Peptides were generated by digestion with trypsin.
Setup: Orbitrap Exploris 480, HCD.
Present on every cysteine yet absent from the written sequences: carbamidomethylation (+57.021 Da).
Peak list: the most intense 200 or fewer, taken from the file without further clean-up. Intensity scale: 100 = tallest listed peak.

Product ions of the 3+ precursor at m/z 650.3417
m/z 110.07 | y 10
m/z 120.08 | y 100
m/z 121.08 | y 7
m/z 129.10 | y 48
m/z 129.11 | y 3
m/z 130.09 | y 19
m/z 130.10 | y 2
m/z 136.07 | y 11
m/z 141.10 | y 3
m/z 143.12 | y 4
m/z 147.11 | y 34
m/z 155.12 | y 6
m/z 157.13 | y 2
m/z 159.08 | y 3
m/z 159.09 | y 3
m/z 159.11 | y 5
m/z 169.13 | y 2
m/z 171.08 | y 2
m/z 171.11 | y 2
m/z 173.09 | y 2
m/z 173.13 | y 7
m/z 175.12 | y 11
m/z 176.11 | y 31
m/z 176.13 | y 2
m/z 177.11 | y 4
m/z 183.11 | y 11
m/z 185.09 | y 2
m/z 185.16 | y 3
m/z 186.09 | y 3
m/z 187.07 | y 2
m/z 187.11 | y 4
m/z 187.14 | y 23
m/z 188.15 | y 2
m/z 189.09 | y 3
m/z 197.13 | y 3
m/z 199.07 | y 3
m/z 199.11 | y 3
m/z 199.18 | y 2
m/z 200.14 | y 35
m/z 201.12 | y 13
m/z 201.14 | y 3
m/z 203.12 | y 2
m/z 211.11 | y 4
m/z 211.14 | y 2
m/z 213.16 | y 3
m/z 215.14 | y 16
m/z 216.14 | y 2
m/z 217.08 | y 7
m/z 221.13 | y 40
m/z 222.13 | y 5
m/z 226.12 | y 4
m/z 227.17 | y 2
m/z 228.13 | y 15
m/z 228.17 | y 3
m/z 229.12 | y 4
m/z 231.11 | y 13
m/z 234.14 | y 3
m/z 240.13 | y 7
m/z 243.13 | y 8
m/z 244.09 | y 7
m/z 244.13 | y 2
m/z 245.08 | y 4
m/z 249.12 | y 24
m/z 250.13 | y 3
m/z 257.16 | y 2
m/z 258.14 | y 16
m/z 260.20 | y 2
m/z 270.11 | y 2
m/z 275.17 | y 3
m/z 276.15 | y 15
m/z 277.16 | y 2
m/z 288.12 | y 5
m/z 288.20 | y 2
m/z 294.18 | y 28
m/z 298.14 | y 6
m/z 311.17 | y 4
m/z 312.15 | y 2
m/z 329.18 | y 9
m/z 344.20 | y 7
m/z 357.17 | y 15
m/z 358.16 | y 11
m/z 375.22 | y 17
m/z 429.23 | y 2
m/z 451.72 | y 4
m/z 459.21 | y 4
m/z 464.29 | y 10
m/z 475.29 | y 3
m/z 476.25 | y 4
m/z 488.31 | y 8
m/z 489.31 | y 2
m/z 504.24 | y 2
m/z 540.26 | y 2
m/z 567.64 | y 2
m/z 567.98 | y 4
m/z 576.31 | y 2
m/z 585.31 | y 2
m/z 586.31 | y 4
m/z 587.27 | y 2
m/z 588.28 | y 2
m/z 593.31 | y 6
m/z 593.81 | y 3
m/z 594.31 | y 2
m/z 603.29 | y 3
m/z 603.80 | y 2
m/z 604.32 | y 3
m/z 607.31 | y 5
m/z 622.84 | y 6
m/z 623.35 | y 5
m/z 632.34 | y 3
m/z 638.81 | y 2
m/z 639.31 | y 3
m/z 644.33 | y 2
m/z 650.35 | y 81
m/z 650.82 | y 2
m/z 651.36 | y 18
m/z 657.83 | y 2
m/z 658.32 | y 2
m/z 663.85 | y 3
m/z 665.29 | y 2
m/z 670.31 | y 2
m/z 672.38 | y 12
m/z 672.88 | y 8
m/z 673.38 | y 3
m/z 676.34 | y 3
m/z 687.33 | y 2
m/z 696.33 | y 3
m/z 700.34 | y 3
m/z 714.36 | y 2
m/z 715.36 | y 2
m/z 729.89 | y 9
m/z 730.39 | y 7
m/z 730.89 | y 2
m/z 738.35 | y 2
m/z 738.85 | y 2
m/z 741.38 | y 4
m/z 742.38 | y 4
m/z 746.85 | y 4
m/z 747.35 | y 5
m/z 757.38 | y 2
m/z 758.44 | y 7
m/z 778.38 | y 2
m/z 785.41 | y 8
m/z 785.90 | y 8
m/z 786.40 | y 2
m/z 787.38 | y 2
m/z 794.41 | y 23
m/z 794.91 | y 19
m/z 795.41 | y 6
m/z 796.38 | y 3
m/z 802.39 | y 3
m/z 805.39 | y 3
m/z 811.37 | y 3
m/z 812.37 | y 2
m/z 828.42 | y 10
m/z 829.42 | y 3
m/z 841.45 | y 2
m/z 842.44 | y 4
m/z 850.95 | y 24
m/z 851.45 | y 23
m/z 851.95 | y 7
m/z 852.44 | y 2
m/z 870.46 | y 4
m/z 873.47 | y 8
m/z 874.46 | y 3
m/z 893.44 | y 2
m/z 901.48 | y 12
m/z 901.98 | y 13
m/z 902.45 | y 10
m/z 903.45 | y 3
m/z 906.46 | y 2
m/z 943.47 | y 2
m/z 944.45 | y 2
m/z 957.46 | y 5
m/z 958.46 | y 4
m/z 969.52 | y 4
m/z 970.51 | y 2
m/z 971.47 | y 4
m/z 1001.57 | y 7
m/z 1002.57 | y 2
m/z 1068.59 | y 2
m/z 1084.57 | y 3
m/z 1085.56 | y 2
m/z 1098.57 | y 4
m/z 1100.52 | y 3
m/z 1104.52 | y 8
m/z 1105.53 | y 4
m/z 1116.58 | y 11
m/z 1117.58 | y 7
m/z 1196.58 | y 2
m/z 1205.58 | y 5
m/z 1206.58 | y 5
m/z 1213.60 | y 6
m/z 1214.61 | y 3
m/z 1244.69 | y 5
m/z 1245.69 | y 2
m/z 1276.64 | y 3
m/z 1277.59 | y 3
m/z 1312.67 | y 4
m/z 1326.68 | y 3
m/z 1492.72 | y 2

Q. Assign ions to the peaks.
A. {"147.11": "y1 +K", "276.15": "y2 +E", "375.22": "y3 +V", "488.31": "y4 +I", "758.44": "y7 +GNV", "873.47": "y8 +D", "1001.57": "y9 +K", "1116.58": "y10 +D", "1244.69": "y11 +K", "622.84": "y11++", "672.38": "y12++ +V", "729.89": "y13++ +D", "794.41": "y14++ +E", "850.95": "y15++ +I", "567.64": "y15+++", "901.48": "y16++ +T", "249.12": "b2 +FT", "129.10": "y1-H2O", "130.09": "y1-NH3", "258.14": "y2-H2O", "1098.57": "y10-H2O", "785.41": "y14-H2O++", "842.44": "y15-NH3++", "231.11": "b2-H2O", "344.20": "b3-H2O", "687.33": "b6-H2O", "828.42": "b15-H2O++", "893.44": "b16-NH3++", "221.13": "a2", "644.33": "prec-H2O+++", "650.35": "prec+++", "185.16": "int(VI-CO)", "187.14": "int(TI-CO)", "197.13": "int(TI-H2O)", "201.12": "int(VE-CO)", "211.11": "int(VE-H2O)", "213.16": "int(VI)", "215.14": "int(TI)", "217.08": "int(ED-CO)", "228.17": "int(VK)", "229.12": "int(VE)", "243.13": "int(IE)", "245.08": "int(ED)", "358.16": "int(IED)", "120.08": "immonium F", "121.08": "immonium F isotope", "130.10": "y1-H2O isotope", "188.15": "int(TI-CO) isotope", "216.14": "int(TI) isotope", "222.13": "a2 isotope", "250.13": "b2 isotope", "277.16": "y2 isotope", "489.31": "y4 isotope", "623.35": "y11++ isotope", "672.88": "y12++ isotope", "673.38": "y12++ 2nd isotope", "730.39": "y13++ isotope", "785.90": "y14-H2O++ isotope", "786.40": "y14-H2O++ 2nd isotope", "794.91": "y14++ isotope", "795.41": "y14++ 2nd isotope", "851.45": "y15++ isotope", "851.95": "y15++ 2nd isotope", "901.98": "y16++ isotope", "1117.58": "y10 isotope", "1245.69": "y11 isotope"}

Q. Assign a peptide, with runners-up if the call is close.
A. FTIEDVKDKDGNVIVEK, near certain
Likely co-fragmented peptide: NLEVTDATFESHESLQK (3+, m/z 649.98): b2 228.13, y2 275.17, b3 357.17, y6 741.38, y8 957.46, y9 1104.52, y10 1205.58